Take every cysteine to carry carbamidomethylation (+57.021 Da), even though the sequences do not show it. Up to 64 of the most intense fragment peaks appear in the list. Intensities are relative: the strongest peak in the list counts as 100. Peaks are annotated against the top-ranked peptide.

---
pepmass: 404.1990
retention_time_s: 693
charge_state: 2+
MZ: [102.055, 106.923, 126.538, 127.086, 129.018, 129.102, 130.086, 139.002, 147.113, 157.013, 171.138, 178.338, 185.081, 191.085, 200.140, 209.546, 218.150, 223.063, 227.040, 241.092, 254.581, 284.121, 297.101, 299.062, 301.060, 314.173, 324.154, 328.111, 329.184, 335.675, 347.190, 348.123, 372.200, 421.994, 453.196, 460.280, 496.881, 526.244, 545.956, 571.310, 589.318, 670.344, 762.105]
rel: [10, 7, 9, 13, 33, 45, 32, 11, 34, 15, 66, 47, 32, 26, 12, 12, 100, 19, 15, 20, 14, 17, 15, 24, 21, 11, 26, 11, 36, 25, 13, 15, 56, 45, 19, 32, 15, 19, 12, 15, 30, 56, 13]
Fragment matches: imm. E 102.055, y1-H2O+ 129.102, y1-NH3+ 130.086, y1+ 147.113, a2+ 191.085, y2-H2O+ 200.140, y2+ 218.150, AEL internal 314.173, y3-H2O+ 329.184, y3+ 347.190, b3+ 348.123, p-CH4SO++ 372.200, y4+ 460.280, y5-H2O+ 571.310, y5+ 589.318
Putative peptide: M[Oxidation]AELEAK (prob. 0.99)
Theoretical neutral mass: 806.3844 Da
Mass error: -1.2 ppm
Share of listed intensity explained: 43%
Source protein: Ubiquinone biosynthesis accessory factor UbiK (ubiK, Q9KVI3)
Residues: 73-79
Taxon: Vibrio cholerae

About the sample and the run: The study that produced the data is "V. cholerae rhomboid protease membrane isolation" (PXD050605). Sample species: Vibrio cholerae O1 biovar El Tor str. N16961. Sample conditions: strain: N16961; material: membrane fraction; fraction: gel band 10. The proteins had been digested by trypsin. The instrument in this experiment was Orbitrap Fusion Lumos.